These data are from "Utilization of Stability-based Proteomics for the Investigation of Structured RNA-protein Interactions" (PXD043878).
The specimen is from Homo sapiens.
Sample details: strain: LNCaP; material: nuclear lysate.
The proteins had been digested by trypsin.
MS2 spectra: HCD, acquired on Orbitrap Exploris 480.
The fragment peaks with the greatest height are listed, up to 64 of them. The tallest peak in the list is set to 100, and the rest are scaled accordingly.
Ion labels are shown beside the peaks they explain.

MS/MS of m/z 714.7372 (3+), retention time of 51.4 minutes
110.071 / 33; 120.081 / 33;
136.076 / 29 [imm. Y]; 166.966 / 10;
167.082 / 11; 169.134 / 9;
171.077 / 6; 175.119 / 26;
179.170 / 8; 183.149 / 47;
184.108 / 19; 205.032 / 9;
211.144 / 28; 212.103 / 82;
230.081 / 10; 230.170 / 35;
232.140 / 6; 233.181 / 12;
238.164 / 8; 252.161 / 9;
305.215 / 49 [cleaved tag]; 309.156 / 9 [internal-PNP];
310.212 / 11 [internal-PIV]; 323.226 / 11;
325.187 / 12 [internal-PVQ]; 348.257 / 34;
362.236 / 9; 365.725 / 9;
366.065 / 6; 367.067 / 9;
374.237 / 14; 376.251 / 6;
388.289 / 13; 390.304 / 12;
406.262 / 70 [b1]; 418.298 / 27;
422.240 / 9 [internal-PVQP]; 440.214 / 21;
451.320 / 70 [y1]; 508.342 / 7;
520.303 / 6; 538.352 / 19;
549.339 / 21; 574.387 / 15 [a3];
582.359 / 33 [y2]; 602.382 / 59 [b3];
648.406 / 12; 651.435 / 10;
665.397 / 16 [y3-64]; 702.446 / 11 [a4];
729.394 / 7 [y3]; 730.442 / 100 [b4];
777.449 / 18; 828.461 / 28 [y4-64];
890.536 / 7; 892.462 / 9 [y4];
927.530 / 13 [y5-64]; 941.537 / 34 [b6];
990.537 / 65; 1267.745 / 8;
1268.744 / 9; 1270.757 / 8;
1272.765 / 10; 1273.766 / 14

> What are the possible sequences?
(+304.21)-TPVQPNPIVYM(+15.99)MK(+304.21) (98%)

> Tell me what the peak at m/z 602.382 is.
Ion b3 is the peak at m/z 602.382: the first 3 residues (TPV), charge 1+.

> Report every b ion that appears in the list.
b1, b3, b4 and b6.